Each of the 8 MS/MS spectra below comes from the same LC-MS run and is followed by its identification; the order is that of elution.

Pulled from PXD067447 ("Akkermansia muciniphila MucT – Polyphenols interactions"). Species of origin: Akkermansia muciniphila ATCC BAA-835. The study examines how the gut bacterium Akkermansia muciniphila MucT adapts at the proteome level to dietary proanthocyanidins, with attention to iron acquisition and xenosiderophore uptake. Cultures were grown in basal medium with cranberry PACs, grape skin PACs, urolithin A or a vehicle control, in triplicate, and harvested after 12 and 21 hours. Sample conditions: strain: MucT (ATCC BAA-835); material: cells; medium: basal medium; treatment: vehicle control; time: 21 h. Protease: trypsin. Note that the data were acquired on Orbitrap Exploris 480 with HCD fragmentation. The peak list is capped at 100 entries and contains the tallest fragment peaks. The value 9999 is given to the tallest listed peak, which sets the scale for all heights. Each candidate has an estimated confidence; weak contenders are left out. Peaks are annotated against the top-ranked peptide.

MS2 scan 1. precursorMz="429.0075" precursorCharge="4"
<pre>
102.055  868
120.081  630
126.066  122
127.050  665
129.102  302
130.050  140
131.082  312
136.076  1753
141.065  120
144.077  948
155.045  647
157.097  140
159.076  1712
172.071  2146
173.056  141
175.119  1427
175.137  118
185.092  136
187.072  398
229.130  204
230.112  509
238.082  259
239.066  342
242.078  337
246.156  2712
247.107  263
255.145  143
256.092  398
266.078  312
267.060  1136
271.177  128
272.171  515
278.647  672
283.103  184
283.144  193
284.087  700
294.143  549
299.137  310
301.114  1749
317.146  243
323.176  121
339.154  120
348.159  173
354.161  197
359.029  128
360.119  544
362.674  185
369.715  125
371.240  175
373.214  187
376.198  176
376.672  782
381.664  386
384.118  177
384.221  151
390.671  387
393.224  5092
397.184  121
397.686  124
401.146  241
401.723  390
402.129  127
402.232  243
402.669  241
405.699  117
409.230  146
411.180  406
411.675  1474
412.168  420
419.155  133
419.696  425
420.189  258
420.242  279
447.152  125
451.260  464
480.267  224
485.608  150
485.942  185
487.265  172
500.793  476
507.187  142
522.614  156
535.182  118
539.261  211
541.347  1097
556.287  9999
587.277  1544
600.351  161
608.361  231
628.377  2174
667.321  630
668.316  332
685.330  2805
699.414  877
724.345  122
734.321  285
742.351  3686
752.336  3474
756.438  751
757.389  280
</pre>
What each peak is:
175.119  y1 +R
409.230  y3 +PH
480.267  y4 +A
608.361  y5 +K
373.214  y6++ +H
401.723  y7++ +G
451.260  y8++ +V
500.793  y9++ +V
487.265  b4
600.351  b5 +L
120.081  imm(F)
Top hit: NKPFLLVVGHKAPHR [0.90]
PTMs: none
Molecular formula: C80H129N25O17
Precursor mass error: +0.6 ppm
Explained intensity: 6%
Neutral mass: 1712.001 Da
Stretches of unproven order: N1-F4, P13-H14
Another precursor seems to contribute: TGASLGVPR/2 at m/z 429.25, with b2 159.076, b3 230.112, y2 272.171, b4 317.146, y3 371.240, y5 541.347, y6 628.377, y7 699.414, y8 756.438

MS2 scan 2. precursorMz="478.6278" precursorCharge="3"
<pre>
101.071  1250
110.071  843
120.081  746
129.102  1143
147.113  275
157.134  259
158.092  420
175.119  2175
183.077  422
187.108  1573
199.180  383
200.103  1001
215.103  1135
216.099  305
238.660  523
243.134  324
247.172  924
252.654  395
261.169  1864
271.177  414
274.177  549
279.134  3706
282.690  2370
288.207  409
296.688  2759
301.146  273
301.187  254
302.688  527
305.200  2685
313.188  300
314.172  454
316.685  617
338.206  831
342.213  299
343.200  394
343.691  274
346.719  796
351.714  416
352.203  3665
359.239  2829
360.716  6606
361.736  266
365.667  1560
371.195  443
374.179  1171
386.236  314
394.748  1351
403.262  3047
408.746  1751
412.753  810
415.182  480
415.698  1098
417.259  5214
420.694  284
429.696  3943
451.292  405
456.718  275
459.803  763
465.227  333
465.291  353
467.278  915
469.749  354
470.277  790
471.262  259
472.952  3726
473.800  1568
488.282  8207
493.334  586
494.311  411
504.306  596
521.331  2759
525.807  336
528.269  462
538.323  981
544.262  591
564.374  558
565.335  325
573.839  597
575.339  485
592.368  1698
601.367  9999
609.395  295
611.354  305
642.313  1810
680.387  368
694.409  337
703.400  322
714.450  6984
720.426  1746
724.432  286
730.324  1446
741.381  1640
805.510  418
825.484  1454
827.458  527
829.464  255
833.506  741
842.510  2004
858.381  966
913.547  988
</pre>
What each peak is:
175.119  y1 +R
359.239  y3 +AL
488.282  y4 +E
601.367  y5 +L
301.187  y5++
714.450  y6 +L
842.510  y7 +Q
913.547  y8 +A
525.807  y9++ +H
575.339  y10++ +V
521.331  b4
261.169  b4++
592.368  b5 +A
296.688  b5++
720.426  b6 +Q
360.716  b6++
833.506  b7 +L
417.259  b7++
473.800  b8++ +L
538.323  b9++ +E
573.839  b10++ +A
158.092  y1-NH3
271.177  y2-NH3
342.213  y3-NH3
470.277  y4-H2O
825.484  y7-NH3
412.753  y7-H2O++
504.306  b4-NH3
252.654  b4-NH3++
703.400  b6-NH3
351.714  b6-H2O++
352.203  b6-NH3++
408.746  b7-NH3++
465.291  b8-NH3++
493.334  a4
564.374  a5
805.510  a7
472.952  precursor-NH3+++
200.103  internal AQ
243.134  internal LE
313.188  internal AQL
101.071  imm(Q)
110.071  imm(H)
Top hit: KRVHAQLLEALR [0.99]
PTMs: none
Molecular formula: C63H112N22O16
Precursor mass error: -0.8 ppm
Explained intensity: 63%
Neutral mass: 1432.862 Da
Stretches of unproven order: K1-R2
Another precursor seems to contribute: DVVNLCHR/2 at m/z 478.24, with b2 215.103, b3 314.172, y4 528.269, y5 642.313, y6 741.381

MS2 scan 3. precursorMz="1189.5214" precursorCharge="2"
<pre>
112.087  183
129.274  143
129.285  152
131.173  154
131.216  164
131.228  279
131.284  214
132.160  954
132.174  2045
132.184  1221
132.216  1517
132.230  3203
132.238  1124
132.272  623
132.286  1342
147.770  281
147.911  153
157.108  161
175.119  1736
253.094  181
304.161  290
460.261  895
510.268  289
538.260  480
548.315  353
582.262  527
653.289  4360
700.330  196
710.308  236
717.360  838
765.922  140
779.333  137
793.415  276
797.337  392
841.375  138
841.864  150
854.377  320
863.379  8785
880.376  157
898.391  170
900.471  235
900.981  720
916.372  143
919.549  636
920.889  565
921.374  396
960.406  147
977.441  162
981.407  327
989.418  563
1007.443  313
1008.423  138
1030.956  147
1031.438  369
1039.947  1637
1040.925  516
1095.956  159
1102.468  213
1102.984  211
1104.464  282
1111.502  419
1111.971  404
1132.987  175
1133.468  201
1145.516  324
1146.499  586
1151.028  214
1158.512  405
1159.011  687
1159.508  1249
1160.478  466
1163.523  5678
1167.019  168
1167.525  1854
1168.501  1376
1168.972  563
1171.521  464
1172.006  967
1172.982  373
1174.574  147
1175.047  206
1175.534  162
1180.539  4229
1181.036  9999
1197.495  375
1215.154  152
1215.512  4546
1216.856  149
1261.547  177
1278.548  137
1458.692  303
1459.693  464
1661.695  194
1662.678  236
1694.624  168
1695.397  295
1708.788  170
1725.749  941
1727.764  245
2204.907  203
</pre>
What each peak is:
175.119  y1 +R
304.161  y2 +E
460.261  y3 +R
717.360  y5 +QE
977.441  y7 +ME
1163.523  y8 +W
1278.548  y9 +D
1725.749  y14
863.379  y14++
920.889  y15++ +D
989.418  y16++ +H
1039.947  y17++ +T
1104.464  y18++ +E
1132.987  y19++ +G
538.260  b5
653.289  b6 +D
710.308  b7 +G
797.337  b8 +S
898.391  b9 +T
1215.512  b12 +TTD
1102.468  b19++
157.108  y1-H2O
700.330  y5-NH3
960.406  y7-NH3
1145.516  y8-H2O
1146.499  y8-NH3
854.377  y14-H2O++
1031.438  y17-NH3++
1095.956  y18-NH3++
779.333  b8-H2O
880.376  b9-H2O
1197.495  b12-H2O
510.268  a5
253.094  internal HD
112.087  imm(R-NH3)
Top hit: IGETHDGSTTTDWMEQERER [0.99]
PTMs: none
Molecular formula: C96H148N30O39S
Precursor mass error: +1.8 ppm
Explained intensity: 44%
Neutral mass: 2377.028 Da
Stretches of unproven order: M14-E15, Q16-E17

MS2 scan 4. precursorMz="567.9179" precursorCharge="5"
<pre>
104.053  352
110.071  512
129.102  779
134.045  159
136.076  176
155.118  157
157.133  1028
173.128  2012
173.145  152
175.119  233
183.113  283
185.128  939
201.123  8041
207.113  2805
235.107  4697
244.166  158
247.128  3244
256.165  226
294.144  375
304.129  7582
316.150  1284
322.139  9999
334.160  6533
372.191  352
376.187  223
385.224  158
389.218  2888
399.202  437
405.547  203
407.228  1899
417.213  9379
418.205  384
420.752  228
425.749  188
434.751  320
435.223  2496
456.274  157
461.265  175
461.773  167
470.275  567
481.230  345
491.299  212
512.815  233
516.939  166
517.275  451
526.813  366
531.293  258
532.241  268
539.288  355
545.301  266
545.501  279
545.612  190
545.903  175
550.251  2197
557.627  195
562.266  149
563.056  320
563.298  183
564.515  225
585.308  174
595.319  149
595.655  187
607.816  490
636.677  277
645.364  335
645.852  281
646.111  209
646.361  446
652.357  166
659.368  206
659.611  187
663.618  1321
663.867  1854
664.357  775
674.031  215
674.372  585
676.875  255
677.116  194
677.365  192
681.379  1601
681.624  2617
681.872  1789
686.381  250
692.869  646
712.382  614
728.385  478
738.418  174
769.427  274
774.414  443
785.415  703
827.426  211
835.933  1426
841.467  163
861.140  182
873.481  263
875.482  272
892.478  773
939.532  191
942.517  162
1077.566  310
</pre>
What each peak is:
175.119  y1 +R
418.205  y3 +NE
517.275  y4 +V
645.364  y5 +K
774.414  y6 +E
873.481  y7 +V
1077.566  y9 +GF
539.288  y9++
607.816  y10++ +H
405.547  y10+++
664.357  y11++ +L
692.869  y12++ +G
728.385  y13++ +A
785.415  y14++ +N
835.933  y15++ +T
557.627  y15+++
892.478  y16++ +I
595.319  y16+++
545.301  y25^5
185.128  b2 +IA
256.165  b3 +A
526.813  b10++
827.426  y15-NH3++
157.133  a2
564.515  precursor-NH3^5
110.071  imm(H)
545.501  y25^5 iso1
595.655  y16+++ iso1
Top hit: IAALQRGDKVITNAGLHGFVEKVNER [0.90]
PTMs: none
Molecular formula: C124H207N39O37
Precursor mass error: +0.6 ppm
Explained intensity: 13%
Neutral mass: 2834.553 Da
Stretches of unproven order: L4-V10, G18-F19, N24-E25

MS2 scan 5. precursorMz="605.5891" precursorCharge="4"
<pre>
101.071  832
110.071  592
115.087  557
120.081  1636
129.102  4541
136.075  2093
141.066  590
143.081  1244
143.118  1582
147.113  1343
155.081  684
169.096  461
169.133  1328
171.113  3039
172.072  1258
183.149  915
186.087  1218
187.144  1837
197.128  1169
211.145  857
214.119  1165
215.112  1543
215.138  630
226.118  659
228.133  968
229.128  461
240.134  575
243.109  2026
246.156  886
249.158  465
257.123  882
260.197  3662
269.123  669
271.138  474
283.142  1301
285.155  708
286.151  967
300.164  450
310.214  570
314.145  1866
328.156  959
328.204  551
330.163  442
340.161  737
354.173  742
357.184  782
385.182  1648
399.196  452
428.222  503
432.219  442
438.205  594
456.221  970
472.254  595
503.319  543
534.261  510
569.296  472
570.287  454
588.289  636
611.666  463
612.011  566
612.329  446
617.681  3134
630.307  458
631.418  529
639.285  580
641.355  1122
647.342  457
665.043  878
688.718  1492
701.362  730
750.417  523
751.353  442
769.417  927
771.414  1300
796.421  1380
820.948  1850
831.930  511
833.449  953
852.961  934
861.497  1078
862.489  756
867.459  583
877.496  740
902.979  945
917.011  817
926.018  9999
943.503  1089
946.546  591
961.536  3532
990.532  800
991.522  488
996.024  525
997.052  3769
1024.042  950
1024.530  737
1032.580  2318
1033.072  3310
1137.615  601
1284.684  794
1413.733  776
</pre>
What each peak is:
147.113  y1 +K
260.197  y2 +I
503.319  y4 +KD
631.418  y5 +K
211.145  y5+++
861.497  y7 +TE
1137.615  y9 +FE
1284.684  y10 +F
1413.733  y11 +E
771.414  y12++ +K
820.948  y13++ +V
877.496  y14++ +I
926.018  y15++ +P
617.681  y15+++
961.536  y16++ +A
641.355  y16+++
997.052  y17++ +A
665.043  y17+++
1032.580  y18++ +A
688.718  y18+++
750.417  y21+++ +GGA
769.417  y22+++ +G
171.113  b2 +LG
228.133  b3 +G
285.155  b4 +G
569.296  b8
129.102  y1-H2O
917.011  y15-H2O++
143.118  a2
115.087  internal AA-CO
143.081  internal AA
169.096  internal AP
172.072  internal GGG
186.087  internal GGA
214.119  internal AAA
240.134  internal AAP
243.109  internal GGGA
257.123  internal GGAA
271.138  internal GAAA
310.214  internal PIV
120.081  imm(F)
Top hit: LGGGAAAAPIVKEFFETEKKDIK [0.99]
PTMs: none
Molecular formula: C111H179N27O33
Precursor mass error: +4.7 ppm
Explained intensity: 57%
Neutral mass: 2418.327 Da
Stretches of unproven order: F15-E16, T17-E18, K20-D21

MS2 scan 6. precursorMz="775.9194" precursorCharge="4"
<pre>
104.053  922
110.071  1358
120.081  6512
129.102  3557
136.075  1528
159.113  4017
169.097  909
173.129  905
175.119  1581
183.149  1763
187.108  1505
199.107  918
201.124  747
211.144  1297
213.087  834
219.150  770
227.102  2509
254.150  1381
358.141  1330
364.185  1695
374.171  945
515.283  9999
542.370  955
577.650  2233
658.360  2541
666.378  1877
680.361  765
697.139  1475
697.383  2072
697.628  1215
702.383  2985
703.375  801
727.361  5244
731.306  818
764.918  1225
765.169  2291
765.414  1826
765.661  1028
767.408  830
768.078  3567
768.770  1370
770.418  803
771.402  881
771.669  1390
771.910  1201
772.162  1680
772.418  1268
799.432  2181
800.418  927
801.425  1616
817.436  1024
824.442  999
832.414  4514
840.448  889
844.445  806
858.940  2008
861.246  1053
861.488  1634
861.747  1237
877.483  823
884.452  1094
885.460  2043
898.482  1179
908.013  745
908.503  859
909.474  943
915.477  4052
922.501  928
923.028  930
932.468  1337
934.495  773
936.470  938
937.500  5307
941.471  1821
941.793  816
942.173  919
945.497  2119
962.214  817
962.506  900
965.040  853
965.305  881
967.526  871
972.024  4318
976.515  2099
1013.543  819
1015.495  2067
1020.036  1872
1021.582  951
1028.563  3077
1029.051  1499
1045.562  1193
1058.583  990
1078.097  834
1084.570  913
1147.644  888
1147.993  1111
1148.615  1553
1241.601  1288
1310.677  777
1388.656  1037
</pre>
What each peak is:
175.119  y1 +R
934.495  y8
666.378  y11++ +QIR
577.650  y14+++ +QRD
1028.563  y17++ +PVE
768.078  y19+++ +VF
697.139  y23++++
967.526  y24+++ +D
201.124  b2 +TV
799.432  b7
898.482  b8 +V
1045.562  b9 +F
885.460  b15++
909.474  b23+++
1020.036  y17-NH3++
173.129  a2
771.402  precursor-H2O++++
771.669  precursor-NH3++++
104.053  imm(M)
120.081  imm(F)
697.383  y23++++ iso1
Top hit: TVDRVLDVFPVEQRDQIRIMVSESLR [0.90]
PTMs: none
Molecular formula: C134H226N40O42S
Precursor mass error: -0.5 ppm
Explained intensity: 23%
Neutral mass: 3099.648 Da
Stretches of unproven order: T1-V2, R4-D7, P10-E12, Q13-D15, Q16-R18, I19-E23, S24-L25

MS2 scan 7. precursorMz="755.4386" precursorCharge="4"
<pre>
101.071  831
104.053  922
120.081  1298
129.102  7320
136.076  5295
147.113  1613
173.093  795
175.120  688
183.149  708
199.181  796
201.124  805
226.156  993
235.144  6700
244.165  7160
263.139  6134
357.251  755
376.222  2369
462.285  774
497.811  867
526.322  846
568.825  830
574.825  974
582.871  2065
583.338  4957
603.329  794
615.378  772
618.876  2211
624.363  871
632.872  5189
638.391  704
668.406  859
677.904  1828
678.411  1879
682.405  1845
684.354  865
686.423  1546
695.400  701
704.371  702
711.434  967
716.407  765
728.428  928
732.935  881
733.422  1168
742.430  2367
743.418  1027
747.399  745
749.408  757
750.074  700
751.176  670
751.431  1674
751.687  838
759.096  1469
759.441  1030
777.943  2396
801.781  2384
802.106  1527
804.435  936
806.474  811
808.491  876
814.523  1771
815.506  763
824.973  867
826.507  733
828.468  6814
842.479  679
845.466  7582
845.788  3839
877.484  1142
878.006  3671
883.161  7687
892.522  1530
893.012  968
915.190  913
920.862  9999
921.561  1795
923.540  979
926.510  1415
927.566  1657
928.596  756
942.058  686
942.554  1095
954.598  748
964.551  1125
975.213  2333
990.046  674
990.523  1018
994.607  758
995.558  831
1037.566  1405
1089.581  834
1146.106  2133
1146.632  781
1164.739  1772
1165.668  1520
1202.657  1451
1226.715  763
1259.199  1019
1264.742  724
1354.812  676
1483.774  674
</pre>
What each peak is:
147.113  y1 +K
615.378  y6
686.423  y7 +A
814.523  y8 +K
1354.812  y14
677.904  y14++
742.430  y15++ +E
777.943  y16++ +A
828.468  y17++ +T
878.006  y18++ +V
926.510  y28+++
462.285  b8++
994.607  b9 +A
497.811  b9++
526.322  b10++ +G
1165.668  b11 +N
583.338  b11++
1264.742  b12 +V
632.872  b12++
682.405  b13++ +V
732.935  b14++ +T
990.046  b20++
129.102  y1-H2O
733.422  y15-H2O++
806.474  b7-H2O
574.825  b11-NH3++
624.363  b12-NH3++
759.441  b15-H2O++
1037.566  b21-H2O++
751.176  precursor-NH3++++
101.071  imm(Q)
678.411  y14++ iso1
751.431  precursor-NH3++++ iso1
751.687  precursor-NH3++++ iso2
Top hit: KLTDRPIVAGNVVTAEGAADLIKAGVQAIK [0.99]
PTMs: none
Molecular formula: C133H232N38O41
Precursor mass error: +0.5 ppm
Explained intensity: 35%
Neutral mass: 3017.725 Da
Stretches of unproven order: K1-L2, T3-V8, G17-D20, G25-I29
Another precursor seems to contribute: VYLLMQQNRVNELEQPLKEGVALLPK/4 at m/z 756.42, with y2 244.165, b2 263.139, y3 357.251, b3 376.222, y8 826.507, y9 954.598, y11 1164.739

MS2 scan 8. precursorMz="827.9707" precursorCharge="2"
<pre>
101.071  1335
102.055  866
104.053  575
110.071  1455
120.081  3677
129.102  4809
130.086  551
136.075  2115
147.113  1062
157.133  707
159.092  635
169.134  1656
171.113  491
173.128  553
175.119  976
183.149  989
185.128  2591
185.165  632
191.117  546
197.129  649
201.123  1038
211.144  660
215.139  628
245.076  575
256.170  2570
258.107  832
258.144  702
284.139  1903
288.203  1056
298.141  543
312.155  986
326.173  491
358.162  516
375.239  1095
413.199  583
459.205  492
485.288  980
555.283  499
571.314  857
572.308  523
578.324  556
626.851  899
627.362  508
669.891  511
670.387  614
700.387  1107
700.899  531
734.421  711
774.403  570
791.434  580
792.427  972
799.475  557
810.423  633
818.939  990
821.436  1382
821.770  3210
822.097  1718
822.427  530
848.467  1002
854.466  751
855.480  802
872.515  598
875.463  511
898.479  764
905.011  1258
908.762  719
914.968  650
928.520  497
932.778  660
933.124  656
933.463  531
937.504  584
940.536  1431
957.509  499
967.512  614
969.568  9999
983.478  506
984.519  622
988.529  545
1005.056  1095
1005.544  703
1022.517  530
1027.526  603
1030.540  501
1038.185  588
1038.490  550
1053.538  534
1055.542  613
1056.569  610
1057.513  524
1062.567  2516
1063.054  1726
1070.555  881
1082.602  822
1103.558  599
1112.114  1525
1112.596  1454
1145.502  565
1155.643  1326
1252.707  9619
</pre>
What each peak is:
175.119  y1 +R
872.515  y8
969.568  y9 +P
485.288  y9++
1155.643  y10 +W
578.324  y10++
1252.707  y11 +P
626.851  y11++
700.387  y12++ +F
185.128  b2 +LA
256.170  b3 +A
854.466  b8
855.480  y8-NH3
157.133  a2
298.141  internal PAE
102.055  imm(E)
120.081  imm(F)
159.092  imm(W)
Top hit: LAAFPWPAELIVTAR [0.99]
PTMs: none
Molecular formula: C80H123N19O19
Precursor mass error: +1.6 ppm
Explained intensity: 35%
Neutral mass: 1653.927 Da
Stretches of unproven order: L1-A2, E9-A14
Another precursor seems to contribute: TLDELIADIVPADIR/2 at m/z 827.46, with b2 215.139, y2 288.203, b4 459.205, y5 571.314, y6 670.387, b9 984.519